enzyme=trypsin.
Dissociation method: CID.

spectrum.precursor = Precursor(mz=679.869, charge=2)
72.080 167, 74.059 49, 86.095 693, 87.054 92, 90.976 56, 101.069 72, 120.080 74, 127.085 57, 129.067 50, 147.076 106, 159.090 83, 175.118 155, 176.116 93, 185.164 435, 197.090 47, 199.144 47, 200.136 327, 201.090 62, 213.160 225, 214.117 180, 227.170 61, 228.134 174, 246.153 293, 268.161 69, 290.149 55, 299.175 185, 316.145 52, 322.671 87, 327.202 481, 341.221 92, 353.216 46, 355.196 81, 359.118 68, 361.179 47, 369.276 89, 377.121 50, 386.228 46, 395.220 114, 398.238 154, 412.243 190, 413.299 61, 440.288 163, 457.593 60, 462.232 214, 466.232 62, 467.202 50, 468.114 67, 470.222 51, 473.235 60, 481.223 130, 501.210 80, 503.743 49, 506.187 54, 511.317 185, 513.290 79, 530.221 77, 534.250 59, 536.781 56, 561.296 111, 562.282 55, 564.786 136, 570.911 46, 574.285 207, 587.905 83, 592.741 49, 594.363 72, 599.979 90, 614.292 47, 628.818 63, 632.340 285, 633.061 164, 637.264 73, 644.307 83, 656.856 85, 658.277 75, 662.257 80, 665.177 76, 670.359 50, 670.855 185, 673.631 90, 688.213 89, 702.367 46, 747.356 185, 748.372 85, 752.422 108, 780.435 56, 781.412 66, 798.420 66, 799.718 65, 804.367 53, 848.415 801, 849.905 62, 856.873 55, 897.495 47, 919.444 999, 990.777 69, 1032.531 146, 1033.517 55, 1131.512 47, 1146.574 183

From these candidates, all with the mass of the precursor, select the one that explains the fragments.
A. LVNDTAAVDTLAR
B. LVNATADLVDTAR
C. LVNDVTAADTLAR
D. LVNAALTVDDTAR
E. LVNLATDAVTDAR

Choice E, LVNLATDAVTDAR. How many b and y ions does each candidate match? 6 for A, 11 for B, 6 for C, 9 for D and 17 for E.

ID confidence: 99%
Peak identities: [(72.080, "immonium V"), (74.059, "immonium T"), (86.095, "immonium L/I"), (87.054, "immonium N"), (175.118, "y1"), (185.164, "a2"), (213.160, "b2"), (214.117, "internal-VN"), (228.134, "internal-NL"), (246.153, "y2"), (327.202, "b3"), (361.179, "y3"), (398.238, "internal-VNLA"), (440.288, "b4"), (462.232, "y4"), (511.317, "b5"), (561.296, "y5"), (564.786, "y11-H2O++"), (594.363, "b6-H2O"), (632.340, "y6"), (670.855, "prec-H2O++"), (747.356, "y7"), (780.435, "b8-H2O"), (781.412, "b8-NH3"), (798.420, "b8"), (848.415, "y8"), (897.495, "b9"), (919.444, "y9"), (1032.531, "y10"), (1146.574, "y11")]